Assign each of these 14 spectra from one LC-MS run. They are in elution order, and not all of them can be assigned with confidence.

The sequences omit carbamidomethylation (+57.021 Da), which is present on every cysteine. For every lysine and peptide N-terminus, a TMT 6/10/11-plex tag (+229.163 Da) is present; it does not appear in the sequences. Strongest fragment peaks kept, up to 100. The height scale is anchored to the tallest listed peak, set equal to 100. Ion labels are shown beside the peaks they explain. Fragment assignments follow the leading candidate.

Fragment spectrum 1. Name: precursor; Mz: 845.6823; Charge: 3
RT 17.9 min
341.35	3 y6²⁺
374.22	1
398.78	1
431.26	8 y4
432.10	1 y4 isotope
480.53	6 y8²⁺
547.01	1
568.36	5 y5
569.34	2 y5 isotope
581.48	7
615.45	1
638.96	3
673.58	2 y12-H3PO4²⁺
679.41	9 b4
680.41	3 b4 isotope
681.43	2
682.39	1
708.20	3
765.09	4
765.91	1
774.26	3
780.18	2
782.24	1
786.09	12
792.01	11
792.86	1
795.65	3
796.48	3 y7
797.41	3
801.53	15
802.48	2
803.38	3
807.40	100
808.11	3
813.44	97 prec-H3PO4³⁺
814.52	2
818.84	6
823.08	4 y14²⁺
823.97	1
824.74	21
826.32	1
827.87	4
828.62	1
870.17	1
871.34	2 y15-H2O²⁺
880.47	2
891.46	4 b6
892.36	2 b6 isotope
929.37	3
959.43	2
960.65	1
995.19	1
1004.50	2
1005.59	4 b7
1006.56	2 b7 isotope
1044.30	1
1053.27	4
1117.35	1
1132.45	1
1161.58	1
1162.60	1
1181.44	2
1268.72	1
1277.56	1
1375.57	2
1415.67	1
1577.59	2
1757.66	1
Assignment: SSM[+15.9949]QPDNSS[+79.9663]DSDYDLHGAQR
ID confidence: low
Alternatives: SSM[+15.9949]QPDNS[+79.9663]SDSDYDLHGAQR (very low)

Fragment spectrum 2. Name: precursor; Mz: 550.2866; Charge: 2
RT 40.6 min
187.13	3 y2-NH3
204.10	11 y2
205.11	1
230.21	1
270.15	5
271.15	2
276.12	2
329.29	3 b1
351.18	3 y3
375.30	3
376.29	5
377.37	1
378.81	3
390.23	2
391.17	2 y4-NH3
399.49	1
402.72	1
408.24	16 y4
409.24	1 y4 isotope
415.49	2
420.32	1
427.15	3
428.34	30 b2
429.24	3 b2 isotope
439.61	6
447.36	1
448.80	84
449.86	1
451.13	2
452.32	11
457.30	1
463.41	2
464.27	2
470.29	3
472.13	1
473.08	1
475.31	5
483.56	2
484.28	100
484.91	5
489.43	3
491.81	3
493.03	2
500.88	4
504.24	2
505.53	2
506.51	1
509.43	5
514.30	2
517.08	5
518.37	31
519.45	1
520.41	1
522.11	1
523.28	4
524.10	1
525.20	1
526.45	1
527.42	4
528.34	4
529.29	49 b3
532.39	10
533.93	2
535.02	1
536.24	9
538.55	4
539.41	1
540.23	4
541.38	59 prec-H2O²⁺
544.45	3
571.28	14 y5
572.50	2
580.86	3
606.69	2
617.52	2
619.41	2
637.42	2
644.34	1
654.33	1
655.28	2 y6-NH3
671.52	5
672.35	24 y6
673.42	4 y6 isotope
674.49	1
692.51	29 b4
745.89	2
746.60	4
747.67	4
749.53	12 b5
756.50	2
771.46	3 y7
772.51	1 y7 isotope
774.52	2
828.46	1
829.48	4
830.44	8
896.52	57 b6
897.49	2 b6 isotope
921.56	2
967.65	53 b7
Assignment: VVTYGM[+15.9949]AN
ID confidence: very high

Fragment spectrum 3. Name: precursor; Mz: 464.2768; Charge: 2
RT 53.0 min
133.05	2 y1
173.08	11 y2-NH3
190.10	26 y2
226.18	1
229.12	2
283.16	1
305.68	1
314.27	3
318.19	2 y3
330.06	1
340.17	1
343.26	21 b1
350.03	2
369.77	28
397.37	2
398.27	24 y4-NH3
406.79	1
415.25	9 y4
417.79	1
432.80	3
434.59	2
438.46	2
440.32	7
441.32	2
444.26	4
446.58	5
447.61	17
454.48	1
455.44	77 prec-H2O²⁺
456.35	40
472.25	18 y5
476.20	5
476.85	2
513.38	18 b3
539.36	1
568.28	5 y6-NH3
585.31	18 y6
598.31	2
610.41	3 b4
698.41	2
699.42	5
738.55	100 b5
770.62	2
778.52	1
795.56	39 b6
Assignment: ILGPQGN
ID confidence: very high

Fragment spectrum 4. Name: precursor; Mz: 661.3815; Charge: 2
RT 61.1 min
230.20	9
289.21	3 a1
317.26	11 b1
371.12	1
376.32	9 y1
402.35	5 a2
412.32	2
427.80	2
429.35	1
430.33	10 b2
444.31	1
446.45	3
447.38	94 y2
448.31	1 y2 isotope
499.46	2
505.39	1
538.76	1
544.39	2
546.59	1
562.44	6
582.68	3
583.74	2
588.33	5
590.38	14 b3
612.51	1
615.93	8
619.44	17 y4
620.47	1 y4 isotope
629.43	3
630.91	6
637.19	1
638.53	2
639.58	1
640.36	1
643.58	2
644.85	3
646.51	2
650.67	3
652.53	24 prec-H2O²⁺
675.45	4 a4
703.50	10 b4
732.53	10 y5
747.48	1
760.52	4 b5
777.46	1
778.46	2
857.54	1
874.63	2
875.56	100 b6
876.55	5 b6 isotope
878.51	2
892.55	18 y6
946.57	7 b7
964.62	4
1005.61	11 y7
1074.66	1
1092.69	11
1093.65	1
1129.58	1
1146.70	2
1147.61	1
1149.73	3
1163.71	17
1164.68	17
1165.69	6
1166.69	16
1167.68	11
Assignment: SICLGDAK
ID confidence: very high

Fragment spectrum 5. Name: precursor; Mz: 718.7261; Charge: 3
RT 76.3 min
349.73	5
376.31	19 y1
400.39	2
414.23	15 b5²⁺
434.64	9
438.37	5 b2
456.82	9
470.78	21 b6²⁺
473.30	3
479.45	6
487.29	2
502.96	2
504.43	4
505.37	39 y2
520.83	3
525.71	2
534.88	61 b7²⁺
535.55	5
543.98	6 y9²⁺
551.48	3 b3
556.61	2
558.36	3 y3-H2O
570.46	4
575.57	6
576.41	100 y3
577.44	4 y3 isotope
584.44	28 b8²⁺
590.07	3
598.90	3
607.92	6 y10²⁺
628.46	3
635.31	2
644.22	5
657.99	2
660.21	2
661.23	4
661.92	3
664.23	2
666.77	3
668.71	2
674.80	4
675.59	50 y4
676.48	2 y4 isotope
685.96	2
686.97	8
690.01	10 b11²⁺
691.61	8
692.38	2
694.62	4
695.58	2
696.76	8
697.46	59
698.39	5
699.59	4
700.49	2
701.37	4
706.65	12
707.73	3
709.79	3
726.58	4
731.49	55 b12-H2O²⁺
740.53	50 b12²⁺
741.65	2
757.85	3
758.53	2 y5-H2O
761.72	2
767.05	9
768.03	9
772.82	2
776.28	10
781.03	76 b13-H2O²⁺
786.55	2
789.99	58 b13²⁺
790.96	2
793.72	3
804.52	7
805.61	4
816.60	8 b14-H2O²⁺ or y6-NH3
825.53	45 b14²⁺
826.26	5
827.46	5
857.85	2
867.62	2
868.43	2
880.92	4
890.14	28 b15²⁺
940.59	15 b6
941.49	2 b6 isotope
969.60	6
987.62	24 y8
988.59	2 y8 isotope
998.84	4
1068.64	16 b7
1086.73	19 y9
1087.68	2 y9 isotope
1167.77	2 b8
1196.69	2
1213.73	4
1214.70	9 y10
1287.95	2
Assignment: AHLM[+15.9949]EIQVN[-17.0265]GGTVAEK
ID confidence: moderate

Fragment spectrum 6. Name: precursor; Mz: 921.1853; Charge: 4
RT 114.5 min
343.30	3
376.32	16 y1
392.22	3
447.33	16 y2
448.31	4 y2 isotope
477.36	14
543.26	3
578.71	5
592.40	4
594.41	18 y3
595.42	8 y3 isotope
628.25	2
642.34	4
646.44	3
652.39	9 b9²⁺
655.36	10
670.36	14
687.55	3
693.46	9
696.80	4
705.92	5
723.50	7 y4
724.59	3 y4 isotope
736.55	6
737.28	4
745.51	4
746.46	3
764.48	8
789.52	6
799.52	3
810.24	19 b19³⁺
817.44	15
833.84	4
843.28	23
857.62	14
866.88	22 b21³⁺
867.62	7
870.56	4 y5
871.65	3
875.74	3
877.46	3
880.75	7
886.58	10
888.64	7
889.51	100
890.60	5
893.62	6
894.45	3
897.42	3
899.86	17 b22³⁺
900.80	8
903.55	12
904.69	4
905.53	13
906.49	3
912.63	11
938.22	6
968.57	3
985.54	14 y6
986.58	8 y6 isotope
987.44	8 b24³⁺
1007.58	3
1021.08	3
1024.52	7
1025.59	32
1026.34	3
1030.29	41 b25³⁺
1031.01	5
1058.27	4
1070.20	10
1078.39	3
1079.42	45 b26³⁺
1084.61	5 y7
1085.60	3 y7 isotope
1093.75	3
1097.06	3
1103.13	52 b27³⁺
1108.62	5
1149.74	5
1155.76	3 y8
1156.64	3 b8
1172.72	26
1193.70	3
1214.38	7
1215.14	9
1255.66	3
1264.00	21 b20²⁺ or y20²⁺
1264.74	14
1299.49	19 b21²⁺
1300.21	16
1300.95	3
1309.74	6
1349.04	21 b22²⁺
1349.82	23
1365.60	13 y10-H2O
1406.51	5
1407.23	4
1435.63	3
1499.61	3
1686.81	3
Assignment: HSVEVTNCFSVPHN[+0.9840]ESEDEVAVDM[+15.9949]EFAK
ID confidence: low
Alternatives: HSVEVTN[+0.9840]CFSVPHNESEDEVAVDM[+15.9949]EFAK (very low)

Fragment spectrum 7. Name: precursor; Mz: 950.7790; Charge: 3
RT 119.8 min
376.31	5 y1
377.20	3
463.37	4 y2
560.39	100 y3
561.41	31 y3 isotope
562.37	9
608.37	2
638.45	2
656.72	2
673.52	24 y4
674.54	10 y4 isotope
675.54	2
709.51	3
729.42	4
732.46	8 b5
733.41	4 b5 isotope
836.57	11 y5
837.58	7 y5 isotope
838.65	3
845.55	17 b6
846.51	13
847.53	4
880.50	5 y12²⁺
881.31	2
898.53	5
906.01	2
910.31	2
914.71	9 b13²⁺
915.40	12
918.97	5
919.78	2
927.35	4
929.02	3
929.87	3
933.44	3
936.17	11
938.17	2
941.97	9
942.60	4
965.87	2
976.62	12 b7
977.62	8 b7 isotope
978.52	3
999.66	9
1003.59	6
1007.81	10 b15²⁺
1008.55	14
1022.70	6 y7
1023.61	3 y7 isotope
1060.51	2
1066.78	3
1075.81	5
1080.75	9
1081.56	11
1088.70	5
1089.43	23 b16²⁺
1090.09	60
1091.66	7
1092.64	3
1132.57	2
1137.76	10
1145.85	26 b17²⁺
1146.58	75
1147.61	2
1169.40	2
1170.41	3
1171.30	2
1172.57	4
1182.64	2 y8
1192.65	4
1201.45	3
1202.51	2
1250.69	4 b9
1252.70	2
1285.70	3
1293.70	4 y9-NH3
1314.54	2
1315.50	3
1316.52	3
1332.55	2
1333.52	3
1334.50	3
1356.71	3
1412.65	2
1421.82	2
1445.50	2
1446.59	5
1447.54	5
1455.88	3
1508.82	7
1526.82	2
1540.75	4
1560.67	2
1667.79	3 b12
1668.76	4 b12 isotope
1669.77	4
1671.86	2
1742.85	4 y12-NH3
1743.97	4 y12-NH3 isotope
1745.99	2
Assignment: M[+15.9949]ANGLIMNCCEQCGEYLPSK with an M+1 precursor
ID confidence: moderate
Alternatives: M[+15.9949]ANGLIMN[+0.9840]CCEQCGEYLPSK (very low)

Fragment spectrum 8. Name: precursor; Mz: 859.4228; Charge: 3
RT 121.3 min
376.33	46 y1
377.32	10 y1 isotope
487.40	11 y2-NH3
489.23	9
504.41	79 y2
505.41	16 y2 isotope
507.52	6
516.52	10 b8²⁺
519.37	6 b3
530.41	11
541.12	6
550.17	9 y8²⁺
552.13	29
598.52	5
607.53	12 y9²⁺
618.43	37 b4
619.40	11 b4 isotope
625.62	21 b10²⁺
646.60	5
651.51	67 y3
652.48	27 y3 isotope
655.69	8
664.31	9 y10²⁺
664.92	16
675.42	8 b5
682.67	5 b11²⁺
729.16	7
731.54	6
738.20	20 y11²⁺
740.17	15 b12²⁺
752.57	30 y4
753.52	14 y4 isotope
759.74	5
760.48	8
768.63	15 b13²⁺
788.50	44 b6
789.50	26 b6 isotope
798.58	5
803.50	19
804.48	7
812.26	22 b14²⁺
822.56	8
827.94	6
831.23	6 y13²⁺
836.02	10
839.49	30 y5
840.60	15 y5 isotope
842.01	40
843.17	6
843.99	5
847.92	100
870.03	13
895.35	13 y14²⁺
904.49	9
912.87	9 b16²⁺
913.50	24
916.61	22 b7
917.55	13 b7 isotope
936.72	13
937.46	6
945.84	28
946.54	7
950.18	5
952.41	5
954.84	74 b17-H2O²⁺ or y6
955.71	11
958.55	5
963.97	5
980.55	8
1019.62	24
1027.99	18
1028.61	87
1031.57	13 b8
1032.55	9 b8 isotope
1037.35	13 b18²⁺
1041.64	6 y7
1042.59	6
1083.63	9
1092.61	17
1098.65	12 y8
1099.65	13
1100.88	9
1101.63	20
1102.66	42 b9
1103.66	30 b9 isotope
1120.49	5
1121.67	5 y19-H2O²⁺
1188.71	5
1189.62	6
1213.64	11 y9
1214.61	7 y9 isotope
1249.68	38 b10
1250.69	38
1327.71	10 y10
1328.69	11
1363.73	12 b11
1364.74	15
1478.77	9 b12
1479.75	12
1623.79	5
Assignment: SN[+0.9840]SVGIQDAFNDGSDSTFQK
ID confidence: high

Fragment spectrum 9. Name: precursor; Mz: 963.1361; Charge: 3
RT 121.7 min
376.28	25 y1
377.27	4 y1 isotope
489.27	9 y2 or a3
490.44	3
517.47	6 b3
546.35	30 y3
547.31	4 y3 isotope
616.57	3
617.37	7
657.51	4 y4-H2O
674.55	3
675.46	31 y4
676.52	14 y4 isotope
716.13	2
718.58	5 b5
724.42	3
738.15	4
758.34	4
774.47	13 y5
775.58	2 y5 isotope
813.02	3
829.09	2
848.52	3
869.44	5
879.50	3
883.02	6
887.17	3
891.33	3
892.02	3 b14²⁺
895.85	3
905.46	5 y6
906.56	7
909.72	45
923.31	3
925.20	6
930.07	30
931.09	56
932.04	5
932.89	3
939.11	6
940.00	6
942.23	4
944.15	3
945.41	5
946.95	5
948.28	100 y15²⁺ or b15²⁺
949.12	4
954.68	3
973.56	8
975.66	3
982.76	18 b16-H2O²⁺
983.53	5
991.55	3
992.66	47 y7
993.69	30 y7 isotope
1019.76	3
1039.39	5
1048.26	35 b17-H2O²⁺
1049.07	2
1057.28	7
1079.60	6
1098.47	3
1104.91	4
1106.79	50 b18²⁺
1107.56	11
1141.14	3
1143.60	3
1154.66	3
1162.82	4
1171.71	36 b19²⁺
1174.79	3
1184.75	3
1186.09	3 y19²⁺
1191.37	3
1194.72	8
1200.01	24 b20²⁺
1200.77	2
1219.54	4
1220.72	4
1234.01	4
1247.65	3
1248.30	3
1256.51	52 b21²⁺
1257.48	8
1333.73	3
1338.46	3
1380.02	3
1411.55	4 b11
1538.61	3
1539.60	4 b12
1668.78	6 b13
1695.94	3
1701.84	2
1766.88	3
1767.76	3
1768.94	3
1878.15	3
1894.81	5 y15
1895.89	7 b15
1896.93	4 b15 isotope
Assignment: SSLSNCN[+0.9840]SDSEQENISMVEGLK
ID confidence: low
Alternatives: SSLSN[+0.9840]CNSDSEQENISMVEGLK (very low); SSLSNCNSDSEQEN[+0.9840]ISMVEGLK (very low); SSLSNCNSDSEQ[+0.9840]ENISMVEGLK (very low)

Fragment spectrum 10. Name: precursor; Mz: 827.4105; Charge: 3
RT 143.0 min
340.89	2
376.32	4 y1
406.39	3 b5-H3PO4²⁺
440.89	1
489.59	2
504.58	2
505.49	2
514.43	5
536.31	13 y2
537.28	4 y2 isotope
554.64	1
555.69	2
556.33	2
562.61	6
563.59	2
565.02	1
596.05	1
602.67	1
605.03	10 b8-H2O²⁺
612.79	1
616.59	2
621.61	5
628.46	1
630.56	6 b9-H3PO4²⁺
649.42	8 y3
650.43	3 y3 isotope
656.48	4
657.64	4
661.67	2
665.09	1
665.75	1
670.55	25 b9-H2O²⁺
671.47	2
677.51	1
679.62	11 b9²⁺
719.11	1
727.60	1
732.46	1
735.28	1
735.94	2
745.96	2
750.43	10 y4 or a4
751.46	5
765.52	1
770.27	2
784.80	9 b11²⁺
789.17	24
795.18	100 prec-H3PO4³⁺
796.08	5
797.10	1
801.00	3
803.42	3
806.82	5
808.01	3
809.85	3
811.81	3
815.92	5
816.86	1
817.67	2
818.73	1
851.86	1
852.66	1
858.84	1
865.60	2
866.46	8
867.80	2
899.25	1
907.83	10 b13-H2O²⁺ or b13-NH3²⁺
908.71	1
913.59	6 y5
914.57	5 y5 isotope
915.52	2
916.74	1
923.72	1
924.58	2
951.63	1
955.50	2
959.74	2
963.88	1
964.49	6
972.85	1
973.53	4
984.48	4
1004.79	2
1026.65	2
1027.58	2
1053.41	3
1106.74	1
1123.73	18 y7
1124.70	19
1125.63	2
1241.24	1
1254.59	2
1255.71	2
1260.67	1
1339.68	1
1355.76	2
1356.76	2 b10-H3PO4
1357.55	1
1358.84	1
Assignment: RQPS[+79.9663]MSETMPLYTLCK
ID confidence: high
Alternatives: RQPSMS[+79.9663]ETMPLYTLCK (very low)

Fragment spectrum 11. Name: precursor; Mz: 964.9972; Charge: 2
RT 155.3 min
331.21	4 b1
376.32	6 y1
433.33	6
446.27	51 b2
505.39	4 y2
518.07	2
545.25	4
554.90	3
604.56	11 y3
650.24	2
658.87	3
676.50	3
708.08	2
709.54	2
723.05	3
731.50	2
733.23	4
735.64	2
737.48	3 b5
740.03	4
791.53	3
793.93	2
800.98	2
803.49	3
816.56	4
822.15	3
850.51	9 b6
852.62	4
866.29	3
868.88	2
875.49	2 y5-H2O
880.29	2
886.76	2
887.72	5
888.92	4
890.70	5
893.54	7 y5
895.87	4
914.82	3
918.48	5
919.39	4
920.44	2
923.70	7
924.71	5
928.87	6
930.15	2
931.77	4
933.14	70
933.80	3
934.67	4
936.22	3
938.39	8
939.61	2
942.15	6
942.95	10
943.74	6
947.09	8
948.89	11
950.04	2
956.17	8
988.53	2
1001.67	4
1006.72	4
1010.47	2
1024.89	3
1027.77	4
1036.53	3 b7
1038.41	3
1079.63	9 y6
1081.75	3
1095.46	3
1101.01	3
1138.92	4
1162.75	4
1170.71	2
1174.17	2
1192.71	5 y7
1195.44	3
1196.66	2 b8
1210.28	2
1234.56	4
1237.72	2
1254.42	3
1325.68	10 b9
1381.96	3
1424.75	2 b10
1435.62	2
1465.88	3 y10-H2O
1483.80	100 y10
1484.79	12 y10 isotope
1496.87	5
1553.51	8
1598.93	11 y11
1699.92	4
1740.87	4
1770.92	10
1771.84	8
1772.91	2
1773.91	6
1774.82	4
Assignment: TN[+0.9840]GSFLWCEVEK
ID confidence: very high

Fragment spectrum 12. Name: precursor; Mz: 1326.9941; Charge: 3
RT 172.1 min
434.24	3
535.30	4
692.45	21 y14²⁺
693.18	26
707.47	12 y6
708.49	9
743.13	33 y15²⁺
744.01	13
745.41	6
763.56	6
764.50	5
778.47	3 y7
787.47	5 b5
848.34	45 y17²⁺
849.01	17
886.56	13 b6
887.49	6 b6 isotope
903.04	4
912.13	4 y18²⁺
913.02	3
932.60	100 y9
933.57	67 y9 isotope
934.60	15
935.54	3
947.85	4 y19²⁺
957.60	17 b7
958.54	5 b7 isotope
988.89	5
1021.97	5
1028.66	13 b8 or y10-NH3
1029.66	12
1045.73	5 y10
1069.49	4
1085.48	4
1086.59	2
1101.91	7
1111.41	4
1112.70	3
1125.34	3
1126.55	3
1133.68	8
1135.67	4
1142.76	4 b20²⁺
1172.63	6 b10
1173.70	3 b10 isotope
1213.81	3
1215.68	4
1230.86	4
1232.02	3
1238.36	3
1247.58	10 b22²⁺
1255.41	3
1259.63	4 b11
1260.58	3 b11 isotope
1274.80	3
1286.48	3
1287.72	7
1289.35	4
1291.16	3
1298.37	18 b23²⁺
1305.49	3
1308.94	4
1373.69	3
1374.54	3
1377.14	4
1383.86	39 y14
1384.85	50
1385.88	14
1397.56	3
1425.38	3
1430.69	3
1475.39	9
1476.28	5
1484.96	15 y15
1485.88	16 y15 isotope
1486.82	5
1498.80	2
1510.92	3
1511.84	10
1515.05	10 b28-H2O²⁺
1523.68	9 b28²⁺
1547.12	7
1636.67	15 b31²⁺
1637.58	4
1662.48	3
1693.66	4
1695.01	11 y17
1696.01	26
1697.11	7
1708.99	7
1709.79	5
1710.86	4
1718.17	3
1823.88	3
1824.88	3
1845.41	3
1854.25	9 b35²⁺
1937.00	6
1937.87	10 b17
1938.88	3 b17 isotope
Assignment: GSYSYVAAGSSGN[+0.9840]DYDLM[+15.9949]AQPITPGPSIPGAPQPIPR with an M+1 precursor
ID confidence: low
Alternatives: GSYSYVAAGSSGNDYDLM[+15.9949]AQPITPGPSIPGAPQPIPR with an M+2 precursor (very low); GSYSYVAAGSSGNDYDLM[+15.9949]AQ[+0.9840]PITPGPSIPGAPQPIPR with an M+1 precursor (very low)

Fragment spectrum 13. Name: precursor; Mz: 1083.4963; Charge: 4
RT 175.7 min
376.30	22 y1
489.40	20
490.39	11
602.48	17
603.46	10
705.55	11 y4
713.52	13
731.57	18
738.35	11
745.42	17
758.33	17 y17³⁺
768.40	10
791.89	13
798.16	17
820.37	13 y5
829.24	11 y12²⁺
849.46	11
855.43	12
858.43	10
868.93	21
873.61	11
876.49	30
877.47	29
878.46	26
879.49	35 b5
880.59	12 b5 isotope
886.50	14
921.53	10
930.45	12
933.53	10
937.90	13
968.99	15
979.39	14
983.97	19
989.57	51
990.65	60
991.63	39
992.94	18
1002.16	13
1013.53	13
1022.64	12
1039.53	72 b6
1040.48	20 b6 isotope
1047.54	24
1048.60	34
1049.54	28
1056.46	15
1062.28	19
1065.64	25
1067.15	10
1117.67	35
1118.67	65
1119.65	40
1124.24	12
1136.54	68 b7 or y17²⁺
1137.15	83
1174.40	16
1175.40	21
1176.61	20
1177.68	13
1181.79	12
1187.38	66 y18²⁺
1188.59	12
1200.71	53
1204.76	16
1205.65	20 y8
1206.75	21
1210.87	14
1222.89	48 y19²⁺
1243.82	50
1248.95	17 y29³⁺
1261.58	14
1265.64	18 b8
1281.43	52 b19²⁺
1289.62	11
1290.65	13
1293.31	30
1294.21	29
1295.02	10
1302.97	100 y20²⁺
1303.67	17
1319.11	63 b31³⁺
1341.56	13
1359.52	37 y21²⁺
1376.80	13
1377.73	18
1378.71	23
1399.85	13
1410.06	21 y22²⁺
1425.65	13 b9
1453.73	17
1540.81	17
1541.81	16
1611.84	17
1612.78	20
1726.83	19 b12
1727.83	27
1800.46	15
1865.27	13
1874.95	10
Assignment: MEPYECPECSTLCATPEEFLEHQGTHFDSLEK with an M+1 precursor
ID confidence: low
Alternatives: MEPYECPECSTLCATPEEFLEHQ[+0.9840]GTHFDSLEK (low)

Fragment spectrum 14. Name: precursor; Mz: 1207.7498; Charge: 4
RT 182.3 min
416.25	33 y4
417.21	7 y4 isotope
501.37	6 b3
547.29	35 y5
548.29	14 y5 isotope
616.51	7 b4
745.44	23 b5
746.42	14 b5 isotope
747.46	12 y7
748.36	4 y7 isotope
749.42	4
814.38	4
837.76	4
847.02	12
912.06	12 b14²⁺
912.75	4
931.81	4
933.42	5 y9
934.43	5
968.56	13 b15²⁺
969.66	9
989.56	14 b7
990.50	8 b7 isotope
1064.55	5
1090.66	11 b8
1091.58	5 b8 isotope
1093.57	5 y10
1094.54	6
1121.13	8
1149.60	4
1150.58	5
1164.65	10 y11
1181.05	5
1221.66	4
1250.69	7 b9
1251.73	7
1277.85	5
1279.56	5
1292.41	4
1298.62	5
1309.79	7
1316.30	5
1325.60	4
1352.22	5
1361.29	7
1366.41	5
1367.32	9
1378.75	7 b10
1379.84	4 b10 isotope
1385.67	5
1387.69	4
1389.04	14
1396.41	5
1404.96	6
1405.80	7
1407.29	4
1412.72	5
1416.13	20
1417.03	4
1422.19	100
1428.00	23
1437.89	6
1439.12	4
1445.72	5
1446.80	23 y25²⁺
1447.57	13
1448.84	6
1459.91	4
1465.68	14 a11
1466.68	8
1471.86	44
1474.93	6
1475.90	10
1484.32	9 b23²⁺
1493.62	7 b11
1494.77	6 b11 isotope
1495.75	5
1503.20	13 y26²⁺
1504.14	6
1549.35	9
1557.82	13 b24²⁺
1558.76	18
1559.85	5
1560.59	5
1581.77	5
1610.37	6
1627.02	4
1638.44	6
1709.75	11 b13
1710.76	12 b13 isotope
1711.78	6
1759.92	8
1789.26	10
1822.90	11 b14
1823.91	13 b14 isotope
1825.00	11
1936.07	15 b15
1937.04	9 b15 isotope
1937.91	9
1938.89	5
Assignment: SLADEPFTCQDSELLCN[+0.9840]DCYCSAFSSQCSACGETVMPGSR with an M+1 precursor
ID confidence: moderate
Alternatives: SLADEPFTCQDSELLCNDCYCSAFSSQCSACGETVMPGSR with an M+2 precursor (very low); SLADEPFTCQDSELLCNDCYCSAFSSQ[+0.9840]CSACGETVMPGSR with an M+1 precursor (very low)

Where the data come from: Material from Homo sapiens was analysed. Sample conditions: run type: fraction series; strain: Jurkat; material: cells; health: T-cell acute lymphoblastic leukemia cell line; time: 4 hours; tmt channels: vehicle (DMSO) x3, ALV1 1 µM, ALV2 1 µM; fraction: 15. Enzymatic digestion was performed using trypsin. Note that the data were acquired on Orbitrap Fusion Lumos with CID fragmentation. Fragment masses are of low resolution, good to about 0.5 m/z.